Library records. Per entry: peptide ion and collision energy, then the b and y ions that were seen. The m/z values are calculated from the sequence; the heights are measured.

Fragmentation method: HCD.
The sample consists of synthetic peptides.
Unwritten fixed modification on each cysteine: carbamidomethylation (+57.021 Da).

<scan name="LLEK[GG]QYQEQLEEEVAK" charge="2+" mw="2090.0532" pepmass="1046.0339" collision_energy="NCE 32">
<mz>147.113 218.150 227.175 317.218 356.218 446.261 575.304 598.356 637.822 694.364 704.346 726.414 758.886 817.430 823.407 868.429 889.478 932.950 945.489 989.492 1017.536 1074.531 1146.579 1202.590 1274.638 1365.653 1493.712 1516.764 1735.850 1864.892</mz>
<intensity>24 58 41 38 11 38 48 31 4 3 48 23 3 43 2 20 19 6 35 9 12 62 8 55 9 100 44 5 7 3</intensity>
<label>"y1" "y2" "b2" "y3" "b3" "y4" "y5" "b4" "b9^2+" "b10^2+" "y6" "b5" "b11^2+" "y7" "b12^2+" "y13^2+" "b6" "y14^2+" "y8" "y15^2+" "b7" "y9" "b8" "y10" "b9" "y11" "y12" "b11" "y13" "y14"</label>
</scan>

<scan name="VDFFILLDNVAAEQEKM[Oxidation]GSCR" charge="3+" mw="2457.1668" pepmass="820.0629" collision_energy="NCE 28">
<mz>175.119 215.103 362.171 479.203 509.239 606.261 622.324 626.238 641.779 691.314 735.408 748.335 754.333 805.849 848.492 862.391 883.376 918.933 975.475 1011.435 1049.009 1122.543 1140.477 1180.057 1211.514 1282.551</mz>
<intensity>1 11 30 3 17 3 13 3 7 3 8 14 3 43 2 68 2 100 47 2 20 7 3 4 3 5</intensity>
<label>"y1" "b2" "b3" "y4" "b4" "y10^2+" "b5" "y5" "y11^2+" "y12^2+" "b6" "y13^2+" "y6" "y14^2+" "b7" "y15^2+" "y7" "y16^2+" "y17^2+" "y8" "y18^2+" "y19^2+" "y9" "y20^2+" "y10" "y11"</label>
</scan>

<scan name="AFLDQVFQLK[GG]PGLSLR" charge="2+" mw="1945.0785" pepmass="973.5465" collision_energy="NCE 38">
<mz>175.119 219.113 288.203 332.197 447.224 545.341 575.282 642.393 674.351 821.419 884.531 949.478 997.615 1125.674 1272.742 1371.811 1499.869 1614.896</mz>
<intensity>12 30 3 9 9 6 6 100 7 2 34 1 28 31 69 20 6 7</intensity>
<label>"y1" "b2" "y2" "b3" "b4" "y5" "b5" "y6" "b6" "b7" "y7" "b8" "y8" "y9" "y10" "y11" "y12" "y13"</label>
</scan>